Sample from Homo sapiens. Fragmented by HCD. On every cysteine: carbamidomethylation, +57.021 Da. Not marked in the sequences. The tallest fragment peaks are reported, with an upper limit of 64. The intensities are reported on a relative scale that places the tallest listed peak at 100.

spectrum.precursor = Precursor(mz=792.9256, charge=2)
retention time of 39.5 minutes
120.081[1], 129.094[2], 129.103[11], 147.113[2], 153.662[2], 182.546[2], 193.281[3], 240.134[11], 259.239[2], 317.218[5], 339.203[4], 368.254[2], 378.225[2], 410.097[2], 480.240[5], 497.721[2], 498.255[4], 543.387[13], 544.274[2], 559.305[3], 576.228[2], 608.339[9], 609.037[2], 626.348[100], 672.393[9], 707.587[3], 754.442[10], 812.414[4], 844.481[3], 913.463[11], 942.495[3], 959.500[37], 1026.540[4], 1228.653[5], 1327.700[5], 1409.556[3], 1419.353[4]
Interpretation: KEVTTLTADPPDGIK
Confidence in the match: 99%
Modified residues: none | Monoisotopic mass: 1583.8407 Da | Intensity explained: 78% | Bond coverage: 9 of 14 | Taxon: Homo sapiens | Neutral mass: 1583.837 Da | Residues the ladder does not order: K1-E2, P10-D12, G13-I14
Assigned peaks:
y1-18: 129.103
y1: 147.113
b2-18: 240.134
y3: 317.218
b3-18: 339.203
b7-18^2: 378.225
b5: 559.305
y6-18: 608.339
y6: 626.348
b6: 672.393
y8: 812.414
b8: 844.481
y9: 913.463
b9-17: 942.495
b9: 959.500
y10: 1026.540
y12: 1228.653
y13: 1327.700